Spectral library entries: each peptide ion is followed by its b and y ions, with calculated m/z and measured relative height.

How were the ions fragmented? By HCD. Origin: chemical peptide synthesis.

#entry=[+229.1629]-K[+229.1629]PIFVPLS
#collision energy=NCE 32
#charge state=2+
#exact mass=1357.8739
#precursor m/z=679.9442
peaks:
219.13 | 30 [y2]
316.19 | 280 [y3]
415.26 | 20 [y4]
472.82 | 509 [b4^2]
522.35 | 999 [b5^2]
570.88 | 60 [b6^2]
587.43 | 150 [b1]
627.42 | 170 [b7^2]
797.56 | 30 [b3]
944.63 | 160 [b4]
1043.70 | 270 [b5]

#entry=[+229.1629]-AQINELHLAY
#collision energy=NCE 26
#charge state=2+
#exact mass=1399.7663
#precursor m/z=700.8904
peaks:
503.26 | 60 [y4]
518.29 | 999 [b7^2]
542.35 | 10 [b3]
574.83 | 569 [b8^2]
610.35 | 569 [b9^2]
616.35 | 20 [y5]
656.39 | 20 [b4]
785.44 | 160 [b5]
898.52 | 390 [b6]
1035.58 | 40 [b7]

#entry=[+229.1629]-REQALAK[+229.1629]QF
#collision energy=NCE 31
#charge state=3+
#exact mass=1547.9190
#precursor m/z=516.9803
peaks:
166.09 | 314 [y1]
258.16 | 86 [b2^2]
294.14 | 114 [y2]
322.19 | 257 [b3^2]
357.71 | 171 [b4^2]
414.25 | 400 [b5^2]
449.77 | 228 [b6^2]
515.31 | 228 [b2]
628.40 | 514 [b7^2]
651.40 | 685 [y3]
692.43 | 114 [b8^2]
722.44 | 999 [y4]
827.49 | 114 [b5]
835.52 | 286 [y5]
898.53 | 257 [b6]
906.56 | 114 [y6]
1034.62 | 171 [y7]

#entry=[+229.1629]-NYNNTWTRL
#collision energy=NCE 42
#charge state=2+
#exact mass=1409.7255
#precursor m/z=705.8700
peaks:
288.20 | 130 [y2]
344.21 | 999 [b1]
507.28 | 529 [b2]
575.33 | 200 [y4]
621.32 | 819 [b3]
640.32 | 250 [b8^2]
735.36 | 899 [b4]
836.41 | 759 [b5]
904.46 | 210 [y7]
1022.49 | 130 [b6]
1067.53 | 260 [y8]

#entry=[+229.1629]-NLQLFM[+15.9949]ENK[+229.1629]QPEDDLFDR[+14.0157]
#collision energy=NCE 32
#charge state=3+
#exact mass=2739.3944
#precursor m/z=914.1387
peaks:
189.13 | 999 [y1]
304.16 | 30 [y2]
344.21 | 240 [b1]
451.23 | 20 [y3]
457.30 | 210 [b2]
564.31 | 569 [y4]
585.36 | 320 [b3]
679.34 | 440 [y5]
698.44 | 260 [b4]
753.39 | 100 [y10^2]
794.37 | 90 [y6]
796.95 | 170 [b9^2]
810.41 | 270 [y11^2]
845.51 | 120 [b5]
860.98 | 480 [b10^2]
874.94 | 80 [y12^2]
948.45 | 60 [y13^2]
974.02 | 50 [b12^2]
1020.46 | 500 [y8]
1021.99 | 80 [y14^2]
1031.54 | 180 [b13^2]
1078.53 | 60 [y15^2]
1089.05 | 260 [b14^2]
1121.59 | 50 [b7]
1142.56 | 40 [y16^2]
1145.59 | 60 [b15^2]
1148.52 | 80 [y9]
1199.10 | 60 [y17^2]
1235.63 | 40 [b8]
1276.64 | 200 [b17^2]

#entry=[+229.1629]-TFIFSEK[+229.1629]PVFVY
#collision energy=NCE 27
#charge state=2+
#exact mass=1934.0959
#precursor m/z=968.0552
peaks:
331.22 | 60 [b1]
478.29 | 70 [b2]
591.37 | 140 [b3]
624.34 | 70 [y5]
656.39 | 230 [b7^2]
704.92 | 30 [b8^2]
738.44 | 80 [b4]
754.45 | 340 [b9^2]
825.47 | 40 [b5]
827.98 | 599 [b10^2]
877.52 | 999 [b11^2]
954.51 | 90 [b6]
981.60 | 100 [y6]
1110.64 | 30 [y7]
1197.67 | 90 [y8]
1311.77 | 100 [b7]
1344.74 | 130 [y9]
1457.82 | 50 [y10]
1507.89 | 10 [b9]
1604.89 | 50 [y11]

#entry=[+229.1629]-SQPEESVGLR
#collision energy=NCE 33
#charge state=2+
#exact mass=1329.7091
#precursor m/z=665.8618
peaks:
175.12 | 589 [y1]
288.20 | 30 [y2]
317.20 | 460 [b1]
345.22 | 50 [y3]
443.74 | 20 [y8^2]
444.29 | 40 [y4]
445.26 | 909 [b2]
531.32 | 529 [y5]
660.37 | 430 [y6]
671.36 | 370 [b4]
789.41 | 50 [y7]
800.40 | 400 [b5]
886.46 | 999 [y8]
887.43 | 270 [b6]
986.50 | 230 [b7]
1014.52 | 220 [y9]
1043.52 | 370 [b8]
1156.60 | 260 [b9]

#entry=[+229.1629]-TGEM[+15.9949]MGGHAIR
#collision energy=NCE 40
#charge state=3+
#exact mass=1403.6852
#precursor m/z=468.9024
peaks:
175.12 | 330 [y1]
248.65 | 240 [y4^2]
277.16 | 50 [y5^2]
288.20 | 100 [y2]
305.67 | 80 [y6^2]
331.22 | 80 [b1]
359.24 | 380 [y3]
371.19 | 40 [y7^2]
388.24 | 310 [b2]
496.30 | 150 [y4]
517.28 | 999 [b3]
523.73 | 10 [b8^2]
553.32 | 200 [y5]
610.34 | 569 [y6]
664.32 | 150 [b4]
741.38 | 170 [y7]
909.40 | 20 [b7]

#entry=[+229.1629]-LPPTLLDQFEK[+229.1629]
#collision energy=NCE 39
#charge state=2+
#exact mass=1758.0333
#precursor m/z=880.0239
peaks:
343.25 | 999 [b1]
376.28 | 310 [y1]
440.31 | 80 [b2]
505.32 | 200 [y2]
652.39 | 220 [y3]
660.37 | 60 [y9^2]
708.90 | 609 [y10^2]
751.49 | 30 [b5]
780.45 | 350 [y4]
864.58 | 20 [b6]
895.47 | 260 [y5]
979.60 | 50 [b7]
1008.56 | 180 [y6]
1121.64 | 60 [y7]
1222.69 | 80 [y8]
1319.74 | 130 [y9]
1416.79 | 400 [y10]